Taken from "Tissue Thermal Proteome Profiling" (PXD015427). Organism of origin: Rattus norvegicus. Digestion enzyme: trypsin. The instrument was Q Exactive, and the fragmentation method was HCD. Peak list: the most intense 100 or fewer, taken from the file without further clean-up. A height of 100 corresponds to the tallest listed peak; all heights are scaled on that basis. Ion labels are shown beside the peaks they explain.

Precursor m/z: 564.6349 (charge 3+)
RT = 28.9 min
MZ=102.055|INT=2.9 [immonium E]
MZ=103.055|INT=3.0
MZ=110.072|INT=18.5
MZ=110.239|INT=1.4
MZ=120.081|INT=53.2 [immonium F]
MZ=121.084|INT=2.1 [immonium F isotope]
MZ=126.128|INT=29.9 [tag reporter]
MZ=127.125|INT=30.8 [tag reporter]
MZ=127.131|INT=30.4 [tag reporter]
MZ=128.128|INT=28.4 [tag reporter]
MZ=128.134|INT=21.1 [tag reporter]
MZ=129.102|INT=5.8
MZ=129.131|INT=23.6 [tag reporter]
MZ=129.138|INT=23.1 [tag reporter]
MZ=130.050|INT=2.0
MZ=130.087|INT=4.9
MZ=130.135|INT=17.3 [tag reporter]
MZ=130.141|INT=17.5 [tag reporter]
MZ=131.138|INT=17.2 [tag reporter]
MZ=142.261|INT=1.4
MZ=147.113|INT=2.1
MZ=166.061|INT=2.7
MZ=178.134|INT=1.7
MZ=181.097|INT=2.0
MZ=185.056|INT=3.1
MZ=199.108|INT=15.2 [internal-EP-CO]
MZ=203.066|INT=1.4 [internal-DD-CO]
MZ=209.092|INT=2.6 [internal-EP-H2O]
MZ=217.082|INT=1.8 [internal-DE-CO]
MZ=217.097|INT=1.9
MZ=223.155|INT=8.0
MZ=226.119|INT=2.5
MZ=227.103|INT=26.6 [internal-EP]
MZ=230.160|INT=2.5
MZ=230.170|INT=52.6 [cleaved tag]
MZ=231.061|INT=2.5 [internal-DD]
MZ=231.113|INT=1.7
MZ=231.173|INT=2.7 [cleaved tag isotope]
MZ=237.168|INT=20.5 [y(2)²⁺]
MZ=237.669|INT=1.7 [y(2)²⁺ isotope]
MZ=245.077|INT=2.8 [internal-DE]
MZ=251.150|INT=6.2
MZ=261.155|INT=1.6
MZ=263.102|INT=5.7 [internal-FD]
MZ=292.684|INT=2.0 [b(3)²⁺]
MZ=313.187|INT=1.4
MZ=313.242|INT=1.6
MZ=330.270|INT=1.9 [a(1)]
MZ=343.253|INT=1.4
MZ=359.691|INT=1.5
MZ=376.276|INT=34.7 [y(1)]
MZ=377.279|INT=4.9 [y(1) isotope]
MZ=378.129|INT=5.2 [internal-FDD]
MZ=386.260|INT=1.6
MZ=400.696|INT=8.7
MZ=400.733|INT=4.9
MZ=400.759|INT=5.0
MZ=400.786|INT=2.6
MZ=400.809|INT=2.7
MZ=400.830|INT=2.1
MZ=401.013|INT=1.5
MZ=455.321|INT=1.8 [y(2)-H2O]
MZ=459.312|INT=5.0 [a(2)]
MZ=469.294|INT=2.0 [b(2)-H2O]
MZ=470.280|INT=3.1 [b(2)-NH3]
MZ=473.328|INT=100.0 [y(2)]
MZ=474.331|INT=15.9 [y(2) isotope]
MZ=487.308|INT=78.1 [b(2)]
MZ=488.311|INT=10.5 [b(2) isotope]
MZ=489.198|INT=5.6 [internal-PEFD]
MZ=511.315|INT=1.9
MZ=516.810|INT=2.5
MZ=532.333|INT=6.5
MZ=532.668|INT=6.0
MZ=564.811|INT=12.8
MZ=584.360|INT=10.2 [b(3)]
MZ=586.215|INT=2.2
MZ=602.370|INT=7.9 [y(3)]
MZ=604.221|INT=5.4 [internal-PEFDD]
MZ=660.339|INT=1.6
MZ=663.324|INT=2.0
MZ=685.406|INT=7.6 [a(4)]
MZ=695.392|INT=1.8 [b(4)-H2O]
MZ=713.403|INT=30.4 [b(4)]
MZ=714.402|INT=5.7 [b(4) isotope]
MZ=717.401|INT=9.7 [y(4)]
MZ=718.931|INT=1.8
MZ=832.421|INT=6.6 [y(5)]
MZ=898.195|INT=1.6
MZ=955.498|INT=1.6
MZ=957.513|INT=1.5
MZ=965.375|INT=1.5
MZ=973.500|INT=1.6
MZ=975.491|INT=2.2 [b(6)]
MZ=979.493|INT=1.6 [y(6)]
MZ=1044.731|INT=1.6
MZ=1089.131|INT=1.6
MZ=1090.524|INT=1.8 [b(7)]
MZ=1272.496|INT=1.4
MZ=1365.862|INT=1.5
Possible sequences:
1. K(+229.16)EPEFDDEPK(+229.16): 95%
Modified residues: a TMT 6/10/11-plex tag on K1 and a TMT 6/10/11-plex tag on K10
Elemental formula: C70[13C]8H120N14[15N]2O25
Calculated monoisotopic mass: 1690.8820 Da
Precursor mass error: +0.5 ppm
Backbone bonds with an ion: 8 of 9
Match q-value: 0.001
Observed mass: 1690.883 Da
Order not shown by the fragments: K1-E2